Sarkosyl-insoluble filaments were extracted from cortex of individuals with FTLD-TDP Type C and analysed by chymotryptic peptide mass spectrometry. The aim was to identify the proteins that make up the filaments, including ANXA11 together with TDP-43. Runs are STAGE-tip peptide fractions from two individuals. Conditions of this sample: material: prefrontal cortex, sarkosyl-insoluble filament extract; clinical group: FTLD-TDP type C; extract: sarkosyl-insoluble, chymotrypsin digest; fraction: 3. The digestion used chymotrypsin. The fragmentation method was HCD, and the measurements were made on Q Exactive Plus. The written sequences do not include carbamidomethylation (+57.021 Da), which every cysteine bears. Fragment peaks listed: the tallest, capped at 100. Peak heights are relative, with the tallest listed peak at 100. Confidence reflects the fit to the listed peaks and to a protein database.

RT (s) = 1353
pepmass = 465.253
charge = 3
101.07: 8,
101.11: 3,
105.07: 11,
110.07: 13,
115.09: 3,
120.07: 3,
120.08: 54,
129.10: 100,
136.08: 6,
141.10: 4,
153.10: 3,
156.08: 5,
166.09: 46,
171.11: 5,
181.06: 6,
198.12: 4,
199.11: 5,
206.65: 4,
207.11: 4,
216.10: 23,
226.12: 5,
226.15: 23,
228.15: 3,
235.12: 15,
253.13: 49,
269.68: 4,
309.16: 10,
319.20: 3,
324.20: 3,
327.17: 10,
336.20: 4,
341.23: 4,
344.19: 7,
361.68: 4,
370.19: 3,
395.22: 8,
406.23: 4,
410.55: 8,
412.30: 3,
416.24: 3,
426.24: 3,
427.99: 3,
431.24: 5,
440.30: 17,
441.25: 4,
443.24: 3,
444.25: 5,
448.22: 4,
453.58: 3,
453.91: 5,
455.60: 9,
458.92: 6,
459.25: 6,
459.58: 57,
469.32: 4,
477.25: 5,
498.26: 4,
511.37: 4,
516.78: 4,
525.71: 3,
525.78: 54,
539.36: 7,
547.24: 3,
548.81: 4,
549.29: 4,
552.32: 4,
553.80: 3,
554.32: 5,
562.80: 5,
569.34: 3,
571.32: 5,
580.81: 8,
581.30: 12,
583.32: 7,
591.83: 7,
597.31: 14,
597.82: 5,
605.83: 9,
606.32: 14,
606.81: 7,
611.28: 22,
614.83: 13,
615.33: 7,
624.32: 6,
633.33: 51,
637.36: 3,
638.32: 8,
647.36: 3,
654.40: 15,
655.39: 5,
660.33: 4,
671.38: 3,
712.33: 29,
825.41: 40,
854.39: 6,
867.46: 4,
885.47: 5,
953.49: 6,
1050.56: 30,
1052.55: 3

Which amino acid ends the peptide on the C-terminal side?
Residue: phenylalanine (F).

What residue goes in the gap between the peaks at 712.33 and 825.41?
Observed 113.08, residue mass 113.08, matched to leucine or isoleucine (L/I).

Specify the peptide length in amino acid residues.
It contains 12 residues.

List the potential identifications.
1. KSQPKLDRTSSF 0.99

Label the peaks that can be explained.
101.07 -> immonium Q, 101.11 -> a1, 120.08 -> immonium F, 166.09 -> y1, 198.12 -> b2-H2O, 199.11 -> b2-NH3, 216.10 -> SQ internal, 226.12 -> QP internal, 226.15 -> PK internal, 327.17 -> b3-NH3, 344.19 -> b3, 441.25 -> b4, 459.25 -> p-H2O+++, 459.58 -> p-NH3+++, 477.25 -> y8++, 516.78 -> y9-H2O++, 525.78 -> y9++, 552.32 -> b5-NH3, 562.80 -> b10-NH3++, 569.34 -> b5, 571.32 -> b10++, 580.81 -> y10-H2O++, 581.30 -> y10-NH3++, 605.83 -> b11-H2O++, 606.32 -> b11-NH3++, 614.83 -> b11++, 624.32 -> y11-H2O++, 633.33 -> y11++, 712.33 -> y6, 825.41 -> y7, 1050.56 -> y9

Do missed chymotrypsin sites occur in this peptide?
1 (after L6).

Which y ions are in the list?
y1, y6, y7, y8, y9 and y11.

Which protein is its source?
Ras/Rap GTPase-activating protein SynGAP (SYNGAP1, Q96PV0), residues 145 to 156.